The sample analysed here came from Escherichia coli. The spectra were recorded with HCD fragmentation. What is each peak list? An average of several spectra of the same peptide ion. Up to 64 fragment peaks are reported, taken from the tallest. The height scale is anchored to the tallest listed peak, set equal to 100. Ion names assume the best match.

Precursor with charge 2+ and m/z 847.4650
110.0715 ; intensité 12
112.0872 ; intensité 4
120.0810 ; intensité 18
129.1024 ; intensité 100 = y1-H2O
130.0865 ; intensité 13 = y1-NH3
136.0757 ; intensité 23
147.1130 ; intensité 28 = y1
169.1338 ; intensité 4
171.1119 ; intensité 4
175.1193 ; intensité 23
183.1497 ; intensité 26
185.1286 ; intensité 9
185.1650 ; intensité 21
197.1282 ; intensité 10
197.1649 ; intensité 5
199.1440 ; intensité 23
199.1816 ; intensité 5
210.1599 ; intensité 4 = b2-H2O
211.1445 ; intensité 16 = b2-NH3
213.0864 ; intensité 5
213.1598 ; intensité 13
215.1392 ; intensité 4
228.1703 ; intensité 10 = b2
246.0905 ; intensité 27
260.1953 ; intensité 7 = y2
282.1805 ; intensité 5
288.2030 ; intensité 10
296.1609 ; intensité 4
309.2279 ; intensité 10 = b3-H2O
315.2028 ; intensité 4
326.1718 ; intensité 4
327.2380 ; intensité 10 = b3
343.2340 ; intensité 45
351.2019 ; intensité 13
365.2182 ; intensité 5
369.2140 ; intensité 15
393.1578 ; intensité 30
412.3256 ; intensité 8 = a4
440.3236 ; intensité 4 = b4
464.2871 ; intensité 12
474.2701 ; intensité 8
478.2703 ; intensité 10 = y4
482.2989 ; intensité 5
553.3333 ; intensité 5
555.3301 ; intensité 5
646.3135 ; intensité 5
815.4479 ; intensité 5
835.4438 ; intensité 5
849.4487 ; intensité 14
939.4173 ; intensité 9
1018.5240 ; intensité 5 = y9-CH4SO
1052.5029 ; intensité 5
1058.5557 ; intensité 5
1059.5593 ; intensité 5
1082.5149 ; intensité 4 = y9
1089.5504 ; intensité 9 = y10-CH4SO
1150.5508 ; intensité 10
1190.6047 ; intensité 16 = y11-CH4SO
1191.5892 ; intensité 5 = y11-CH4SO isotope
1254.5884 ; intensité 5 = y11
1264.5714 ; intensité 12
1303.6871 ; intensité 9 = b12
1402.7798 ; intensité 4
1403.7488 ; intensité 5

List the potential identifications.
KVVITATQM[Oxidation]LDSMIK (almost certain)

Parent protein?
Pyruvate kinase I (pykF, P0AD61), residues 272 to 286.